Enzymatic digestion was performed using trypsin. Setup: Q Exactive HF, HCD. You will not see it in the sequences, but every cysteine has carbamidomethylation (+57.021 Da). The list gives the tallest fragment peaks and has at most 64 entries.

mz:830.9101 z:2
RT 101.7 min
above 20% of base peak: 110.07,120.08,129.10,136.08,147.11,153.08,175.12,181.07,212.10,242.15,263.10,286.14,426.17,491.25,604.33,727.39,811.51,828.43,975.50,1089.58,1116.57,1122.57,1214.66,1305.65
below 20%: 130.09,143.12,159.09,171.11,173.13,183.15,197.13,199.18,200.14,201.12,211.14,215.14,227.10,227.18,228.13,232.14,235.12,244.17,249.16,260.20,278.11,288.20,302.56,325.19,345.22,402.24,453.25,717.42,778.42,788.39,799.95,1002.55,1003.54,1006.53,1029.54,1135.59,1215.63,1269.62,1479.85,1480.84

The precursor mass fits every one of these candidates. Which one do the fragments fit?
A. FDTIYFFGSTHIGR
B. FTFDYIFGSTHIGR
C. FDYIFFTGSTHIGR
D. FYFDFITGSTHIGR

C, i.e. FDYIFFTGSTHIGR. b and y ions with a match: 4 for A, 3 for B, 8 for C and 4 for D.

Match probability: 99%
Assigned peaks:
m/z 136.08: immonium Y
m/z 1122.57: y10+
m/z 110.07: immonium H
m/z 120.08: immonium F
m/z 975.50: y9+
m/z 828.43: y8+
m/z 426.17: b3+
m/z 263.10: b2+
m/z 175.12: y1+
m/z 727.39: y7+
m/z 232.14: y2+